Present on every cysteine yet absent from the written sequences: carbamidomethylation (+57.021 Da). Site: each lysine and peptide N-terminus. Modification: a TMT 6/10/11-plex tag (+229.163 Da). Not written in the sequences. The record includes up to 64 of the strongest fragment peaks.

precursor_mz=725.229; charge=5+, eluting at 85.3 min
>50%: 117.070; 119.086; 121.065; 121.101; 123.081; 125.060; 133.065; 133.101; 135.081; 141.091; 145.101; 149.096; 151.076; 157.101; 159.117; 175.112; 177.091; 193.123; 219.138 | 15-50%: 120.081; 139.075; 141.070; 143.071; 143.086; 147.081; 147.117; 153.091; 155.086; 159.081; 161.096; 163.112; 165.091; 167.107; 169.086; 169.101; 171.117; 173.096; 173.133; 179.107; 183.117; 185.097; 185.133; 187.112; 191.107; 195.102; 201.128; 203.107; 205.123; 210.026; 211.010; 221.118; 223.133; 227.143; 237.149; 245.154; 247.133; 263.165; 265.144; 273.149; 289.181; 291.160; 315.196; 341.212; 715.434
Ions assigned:
- 715.434: y10 2+
Candidate sequences:
1) GTTITLVLKEEASDYLELDTIKNLVR: low
2) RPPPPRPVAPPARPAPPQRPPPPSGARSPAPAR: very low
The evidence is split between these peptides.
Precursor neutral mass: 3621.109 Da

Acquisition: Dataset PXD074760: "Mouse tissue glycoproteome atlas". Sample organism: Mus musculus. The sample: strain: C57BL/6N; material: small intestine; extract: glycopeptide enriched (ZIC-HILIC); sex: 5 male and 5 female mice plus pooled reference in one TMT set. Digestion enzyme: trypsin. Which instrument and fragmentation? Orbitrap Exploris 240 and HCD.